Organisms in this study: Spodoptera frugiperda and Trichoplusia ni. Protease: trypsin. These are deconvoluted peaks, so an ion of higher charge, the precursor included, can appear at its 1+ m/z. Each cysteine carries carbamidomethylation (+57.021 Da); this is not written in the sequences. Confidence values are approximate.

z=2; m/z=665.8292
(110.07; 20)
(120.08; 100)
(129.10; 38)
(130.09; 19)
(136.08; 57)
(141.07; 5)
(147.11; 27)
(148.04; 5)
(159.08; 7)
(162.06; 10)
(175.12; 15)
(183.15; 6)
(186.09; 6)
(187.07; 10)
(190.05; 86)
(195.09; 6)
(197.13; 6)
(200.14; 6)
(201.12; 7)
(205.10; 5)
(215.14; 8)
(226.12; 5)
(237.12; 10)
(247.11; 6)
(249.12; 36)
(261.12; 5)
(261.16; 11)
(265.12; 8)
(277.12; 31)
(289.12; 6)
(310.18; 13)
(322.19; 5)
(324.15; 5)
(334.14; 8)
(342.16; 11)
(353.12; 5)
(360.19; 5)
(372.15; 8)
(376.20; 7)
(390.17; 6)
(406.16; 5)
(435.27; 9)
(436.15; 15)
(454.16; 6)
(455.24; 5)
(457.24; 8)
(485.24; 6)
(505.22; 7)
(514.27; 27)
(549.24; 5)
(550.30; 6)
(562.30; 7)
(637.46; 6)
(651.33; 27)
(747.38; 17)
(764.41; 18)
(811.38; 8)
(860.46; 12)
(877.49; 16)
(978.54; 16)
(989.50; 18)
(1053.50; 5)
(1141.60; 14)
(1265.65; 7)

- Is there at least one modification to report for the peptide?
  Yes. Modification list: acetylation on the N-terminus and oxidation on M1.

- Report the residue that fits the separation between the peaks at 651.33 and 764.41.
  They sit 113.08 apart, and that matches leucine or isoleucine (L/I) (residue mass 113.08).

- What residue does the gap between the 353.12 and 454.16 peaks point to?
  The gap is 101.04, which matches threonine (T), residue mass 101.05.

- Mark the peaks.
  {"147.11": "y1", "310.18": "y2", "457.24": "y3", "514.27": "y4", "651.33": "y5", "764.41": "y6", "877.49": "y7", "978.54": "y8", "1141.60": "y9", "190.05": "b1", "353.12": "b2", "454.16": "b3", "129.10": "y1-H2O", "130.09": "y1-NH3", "747.38": "y6-NH3", "860.46": "y7-NH3", "562.30": "y9-H2O(2+)", "289.12": "b2-CH4SO", "390.17": "b3-CH4SO", "436.15": "b3-H2O", "549.24": "b4-H2O", "162.06": "a1", "195.09": "internal HG", "197.13": "internal TL-H2O", "205.10": "internal GF", "215.14": "internal TL", "237.12": "internal YT-CO", "247.11": "internal YT-H2O", "265.12": "internal YT", "342.16": "internal HGF", "455.24": "internal LHGF", "505.22": "internal HGFY", "110.07": "immonium H", "120.08": "immonium F", "136.08": "immonium Y"}

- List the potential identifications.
  [+42.0106]-M[+15.9949]YTLLHGFYK, almost certain

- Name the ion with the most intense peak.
  The peak at m/z 120.08 is assigned to immonium F, which represents the immonium ion of phenylalanine.

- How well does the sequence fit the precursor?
  m/z (calc) = 665.8286; error = +0.8 ppm.

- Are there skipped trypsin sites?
  None were missed.